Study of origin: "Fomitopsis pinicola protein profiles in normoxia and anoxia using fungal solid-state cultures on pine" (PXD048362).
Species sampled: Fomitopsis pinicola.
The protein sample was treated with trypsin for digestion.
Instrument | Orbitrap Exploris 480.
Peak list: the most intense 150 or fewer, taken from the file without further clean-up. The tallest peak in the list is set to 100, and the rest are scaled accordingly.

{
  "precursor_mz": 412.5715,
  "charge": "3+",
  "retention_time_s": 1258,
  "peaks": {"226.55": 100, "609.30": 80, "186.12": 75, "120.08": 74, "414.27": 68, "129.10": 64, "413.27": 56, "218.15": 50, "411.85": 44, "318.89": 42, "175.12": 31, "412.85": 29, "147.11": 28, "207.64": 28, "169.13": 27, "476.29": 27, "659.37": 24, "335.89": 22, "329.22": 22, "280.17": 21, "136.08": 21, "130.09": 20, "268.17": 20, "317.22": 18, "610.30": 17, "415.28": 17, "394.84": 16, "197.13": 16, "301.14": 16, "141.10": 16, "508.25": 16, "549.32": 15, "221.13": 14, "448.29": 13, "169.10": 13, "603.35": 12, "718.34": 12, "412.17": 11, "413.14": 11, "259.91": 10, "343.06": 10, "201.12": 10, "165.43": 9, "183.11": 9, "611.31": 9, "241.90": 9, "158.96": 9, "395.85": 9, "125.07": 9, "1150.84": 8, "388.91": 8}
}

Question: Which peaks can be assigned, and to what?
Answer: 120.08 immonium F, 129.10 y1-H2O, 130.09 y1-NH3, 147.11 y1, 201.12 y2-NH3, 207.64 y4^2, 218.15 y2, 268.17 int(PVA), 280.17 b5-H2O^2, 317.22 y3, 329.22 b3, 414.27 y4, 415.28 y4 M+1, 448.29 a4, 476.29 b4, 659.37 y7

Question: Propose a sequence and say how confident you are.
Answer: KVTFTGSTPVAK (99%)

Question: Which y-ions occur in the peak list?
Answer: y1, y2, y3, y4 and y7.

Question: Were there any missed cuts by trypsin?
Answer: 1 (after K1).

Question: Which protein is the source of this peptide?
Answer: Succinate-semialdehyde dehydrogenase (DAEQUDRAFT_724063, A0A165S528, Daedalea quercina), residues 273 to 284; it is shared, with other genes numbering 1.

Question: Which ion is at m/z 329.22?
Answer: That's b3 at m/z 329.22, in other words the first 3 residues (KVT), charge 1+.